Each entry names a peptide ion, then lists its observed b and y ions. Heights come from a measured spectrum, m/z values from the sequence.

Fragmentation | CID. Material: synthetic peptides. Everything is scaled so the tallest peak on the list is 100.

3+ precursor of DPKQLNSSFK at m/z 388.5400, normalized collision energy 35
468.245 100 (y4)
348.687 78 (b6^2)
469.241 54 (b4)
582.288 52 (y5)
582.325 52 (b5)
381.213 22 (y3)
291.648 22 (y5^2)
291.666 22 (b5^2)
341.182 15 (b3)
235.124 11 (b4^2)
213.087 8 (b2)
294.181 8 (y2)
524.793 7 (y9^2)
147.113 6 (y1)
348.190 5 (y6^2)
509.254 4 (b9^2)
696.367 3 (b6)
695.372 1 (y6)
171.095 1 (b3^2)
392.203 1 (b7^2)
435.719 1 (b8^2)
870.432 1 (b8)
412.219 1 (y7^2)
823.431 1 (y7)
191.110 1 (y3^2)

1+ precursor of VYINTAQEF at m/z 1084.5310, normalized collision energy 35
919.452 100 (b8)
662.351 34 (b6)
790.409 33 (b7)
822.399 19 (y7)
709.315 14 (y6)
591.314 11 (b5)
595.272 10 (y5)
423.187 6 (y3)
494.225 4 (y4)
985.463 2 (y8)
490.266 2 (b4)
376.223 2 (b3)

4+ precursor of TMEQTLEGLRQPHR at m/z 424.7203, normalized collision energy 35
496.773 100 (y8^2)
432.252 29 (y7^2)
488.595 24 (y12^3)
591.244 15 (b5)
205.119 13 (y3^2)
553.315 10 (y9^2)
233.095 9 (b2)
603.839 7 (y10^2)
369.212 6 (y9^3)
331.518 5 (y8^3)
409.231 5 (y3)
403.741 5 (y6^2)
402.895 5 (y10^3)
362.138 3 (b3)
445.581 3 (y11^3)
490.197 2 (b4)
537.289 2 (y4)
175.119 2 (y1)
704.328 2 (b6)
667.868 2 (y11^2)
288.503 2 (y7^3)
347.199 2 (y5^2)
580.292 1 (b10^2)
312.178 1 (y2)
507.921 1 (b13^3)
269.148 1 (y4^2)
269.496 1 (y6^3)
644.322 1 (b11^2)
156.593 1 (y2^2)
732.389 1 (y12^2)
693.390 1 (y5)
833.371 1 (b7)
761.378 1 (b13^2)

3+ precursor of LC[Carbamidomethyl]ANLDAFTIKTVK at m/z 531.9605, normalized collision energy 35
660.880 100 (y12^2)
740.895 61 (y13^2)
625.361 21 (y11^2)
274.122 13 (b2)
454.284 13 (y8^2)
511.798 5 (y9^2)
687.313 4 (b6)
689.456 4 (y6)
568.340 4 (y10^2)
345.159 4 (b3)
345.231 4 (y6^2)
246.181 3 (y2)
588.408 2 (y5)
347.229 2 (y3)
758.350 2 (b7)
836.524 2 (y7)
907.561 2 (y8)
475.324 1 (y4)
418.766 1 (y7^2)
1022.588 1 (y9)
459.202 1 (b4)
572.286 1 (b5)
724.384 1 (b13^2)
674.850 1 (b12^2)
1119.550 1 (b10)
1135.672 1 (y10)
905.419 1 (b8)
1006.466 1 (b9)
1249.715 1 (y11)
1348.693 1 (b12)
294.708 1 (y5^2)
238.166 1 (y4^2)
174.118 1 (y3^2)

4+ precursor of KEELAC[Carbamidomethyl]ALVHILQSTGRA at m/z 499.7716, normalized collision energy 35
491.257 100 (y5)
565.303 7 (b15^3)
303.178 6 (y3)
633.370 5 (y12^2)
689.382 3 (b12^2)
713.385 3 (y13^2)
541.309 3 (y10^2)
597.851 3 (y11^2)
632.840 3 (b11^2)
753.411 3 (b13^2)
366.173 3 (b6^2)
366.704 3 (y7^2)
475.926 2 (y13^3)
404.225 2 (y4)
387.187 2 (b3)
459.923 2 (b12^3)
571.309 2 (b5)
458.234 2 (b8^2)
401.692 2 (b7^2)
619.316 1 (y6)
531.620 1 (b14^3)
623.328 1 (y17^3)
796.927 1 (b14^2)
802.376 1 (b7)
258.145 1 (b2)
310.162 1 (y6^2)
584.310 1 (b16^3)
576.298 1 (b10^2)
384.534 1 (b10^3)
731.339 1 (b6)
286.158 1 (b5^2)
423.246 1 (y8^2)
580.314 1 (y16^3)
328.186 1 (y9^3)
732.400 1 (y7)
246.132 1 (y5^2)
246.156 1 (y2)
422.229 1 (b11^3)
422.582 1 (y12^3)
361.209 1 (y10^3)
502.610 1 (b13^3)
537.300 1 (y15^3)
805.446 1 (y15^2)
915.460 1 (b8)
500.271 1 (b4)
845.484 1 (y8)
152.092 1 (y3^2)
194.097 1 (b3^2)
982.543 1 (y9)
1265.732 1 (y12)
1151.588 1 (b10)
1014.529 1 (b9)
954.012 1 (b17^2)

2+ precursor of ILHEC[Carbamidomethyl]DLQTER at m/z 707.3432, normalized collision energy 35
594.259 100 (y9^2)
1050.452 21 (y8)
921.409 15 (y7)
646.352 10 (y5)
768.334 7 (b6)
650.801 7 (y10^2)
364.234 7 (b3)
1187.511 5 (y9)
493.277 5 (b4)
761.379 5 (y6)
1009.477 3 (b8)
881.419 3 (b7)
405.209 3 (y3)
533.268 2 (y4)
653.308 2 (b5)
1239.567 2 (b10)
304.162 1 (y2)
1110.525 1 (b9)
227.175 1 (b2)
525.730 1 (y8^2)
620.287 1 (b10^2)
381.193 1 (y6^2)
441.213 1 (b7^2)
1300.595 1 (y10)
505.242 1 (b8^2)
327.157 1 (b5^2)
461.208 1 (y7^2)

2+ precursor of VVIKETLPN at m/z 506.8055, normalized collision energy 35
783.497 100 (b7)
230.114 78 (y2)
814.467 47 (y7)
444.245 30 (y4)
343.198 29 (y3)
670.413 21 (b6)
457.271 18 (y8^2)
199.144 14 (b2)
701.383 11 (y6)
440.323 7 (b4)
440.779 7 (b8^2)
407.737 4 (y7^2)
913.535 3 (y8)
312.228 3 (b3)
569.366 2 (b5)
573.288 1 (y5)
392.252 1 (b7^2)
880.550 1 (b8)
285.186 1 (b5^2)
335.710 1 (b6^2)
351.195 1 (y6^2)
220.665 1 (b4^2)

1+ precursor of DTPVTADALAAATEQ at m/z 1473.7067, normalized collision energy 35
1097.547 100 (b12)
1026.510 74 (b11)
1327.638 50 (b14)
955.473 42 (b10)
1198.595 39 (b13)
884.436 20 (b9)
1257.632 18 (y13)
1061.511 8 (y11)
703.362 4 (y7)
771.352 3 (b8)
590.278 3 (y6)
889.426 3 (y9)
774.399 3 (y8)
585.288 2 (b6)
960.463 2 (y10)
1358.680 1 (y14)
519.241 1 (y5)
700.315 1 (b7)
448.204 1 (y4)
514.251 1 (b5)
1160.579 1 (y12)
413.203 1 (b4)

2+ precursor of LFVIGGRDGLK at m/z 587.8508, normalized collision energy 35
702.389 100 (y7)
815.473 78 (y8)
457.775 61 (y9^2)
458.256 61 (b9^2)
261.160 59 (b2)
858.483 52 (b8)
914.542 45 (y9)
360.228 44 (b3)
317.218 31 (y3)
1028.589 24 (b10)
645.368 19 (y6)
915.505 19 (b9)
408.240 17 (y8^2)
531.309 17 (y10^2)
473.312 5 (b4)
743.456 4 (b7)
432.245 4 (y4)
260.197 3 (y2)
530.334 2 (b5)
1061.610 2 (y10)
351.698 1 (y7^2)
514.798 1 (b10^2)
372.232 1 (b7^2)
429.745 1 (b8^2)
323.188 1 (y6^2)

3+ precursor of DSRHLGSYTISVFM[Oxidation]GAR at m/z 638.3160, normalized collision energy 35
783.382 100 (y7)
597.281 80 (y5)
609.299 60 (b11^2)
609.310 60 (b5)
565.783 55 (b10^2)
509.241 44 (b9^2)
696.350 37 (y6)
805.885 32 (b14^2)
896.466 24 (y8)
732.367 23 (b13^2)
450.213 23 (y4)
869.914 21 (b16^2)
458.717 16 (b8^2)
624.308 14 (y11^2)
658.833 13 (b12^2)
997.514 11 (y9)
834.396 10 (b15^2)
303.178 10 (y3)
496.226 8 (b4)
499.260 8 (y9^2)
448.737 7 (y8^2)
1017.475 6 (b9)
916.427 6 (b8)
753.364 6 (b7)
580.792 6 (y10^2)
392.195 6 (y7^2)
777.890 5 (y14^2)
1130.559 5 (b10)
709.361 4 (y13^2)
666.332 4 (b6)
333.670 3 (b6^2)
899.457 3 (y16^2)
299.144 3 (y5^2)
652.819 3 (y12^2)
377.186 3 (b7^2)
348.679 2 (y6^2)
305.159 2 (b5^2)
1160.577 2 (y10)
359.167 2 (b3)
246.156 2 (y2)
203.066 1 (b2)
1217.591 1 (b11)
1316.659 1 (b12)
1247.609 1 (y11)
1304.630 1 (y12)
180.087 1 (b3^2)

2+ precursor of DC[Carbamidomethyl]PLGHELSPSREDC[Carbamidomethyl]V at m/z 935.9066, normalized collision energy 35
878.393 100 (y15^2)
798.378 73 (y14^2)
797.352 48 (b14^2)
862.372 44 (y7)
949.404 33 (y8)
1062.488 26 (y9)
1191.531 24 (y10)
1385.611 22 (y12)
877.367 20 (b15^2)
739.838 19 (b13^2)
1009.441 17 (b9)
809.325 15 (b7)
922.409 15 (b8)
1328.590 14 (y11)
680.282 9 (b6)
693.309 6 (y12^2)
664.799 5 (y11^2)
1595.748 4 (y14)
765.320 3 (y6)
675.317 3 (b12^2)
486.202 3 (b4)
1593.696 3 (b14)
749.851 3 (y13^2)
543.223 3 (b5)
678.288 3 (y5)
1478.669 3 (b13)
1498.695 2 (y13)
522.186 2 (y4)
1349.627 2 (b12)
1193.526 2 (b11)
373.118 1 (b3)
278.117 1 (y2)
276.065 1 (b2)
597.266 1 (b11^2)
393.144 1 (y3)
596.269 1 (y10^2)
1106.494 1 (b10)
475.206 1 (y8^2)
505.224 1 (b9^2)

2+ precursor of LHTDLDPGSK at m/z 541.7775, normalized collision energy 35
388.219 100 (y4)
695.336 74 (b6)
832.405 31 (y8)
251.150 19 (b2)
485.235 7 (y9^2)
234.145 5 (y2)
731.357 4 (y7)
352.198 4 (b3)
616.330 2 (y6)
580.309 2 (b5)
252.127 2 (y5^2)
467.225 2 (b4)
503.246 1 (y5)
291.166 1 (y3)
936.442 1 (b9)
849.410 1 (b8)
969.464 1 (y9)
792.389 1 (b7)
468.725 1 (b9^2)
425.209 1 (b8^2)
308.669 1 (y6^2)
348.172 1 (b6^2)

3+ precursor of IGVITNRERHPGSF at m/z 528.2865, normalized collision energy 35
735.384 100 (y13^2)
657.339 51 (y11^2)
588.833 34 (b10^2)
706.873 23 (y12^2)
407.193 17 (y4)
600.797 14 (y10^2)
700.353 9 (y6)
665.871 6 (b12^2)
709.387 6 (b13^2)
270.181 3 (b3)
550.273 3 (y9^2)
166.086 3 (y1)
253.118 2 (y2)
171.113 2 (b2)
383.265 1 (b4)
350.680 1 (y6^2)
484.313 1 (b5)
883.500 1 (b8)
754.457 1 (b7)
637.360 1 (b11^2)
415.201 1 (y7^2)
493.252 1 (y8^2)
829.395 1 (y7)
1039.601 1 (b9)
310.140 1 (y3)
544.251 1 (y5)
598.356 1 (b6)
377.732 1 (b7^2)
985.496 1 (y8)

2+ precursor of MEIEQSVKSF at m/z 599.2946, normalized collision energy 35
516.755 100 (b9^2)
817.376 94 (b7)
937.499 94 (y8)
381.213 92 (y3)
261.090 85 (b2)
253.118 85 (y2)
824.415 85 (y7)
567.314 70 (y5)
945.471 68 (b8)
503.217 45 (b4)
695.372 44 (y6)
1032.503 42 (b9)
374.174 35 (b3)
480.282 27 (y4)
533.774 24 (y9^2)
631.276 23 (b5)
718.308 16 (b6)
469.253 15 (y8^2)
1066.542 11 (y9)
473.239 9 (b8^2)
348.190 4 (y6^2)
284.160 1 (y5^2)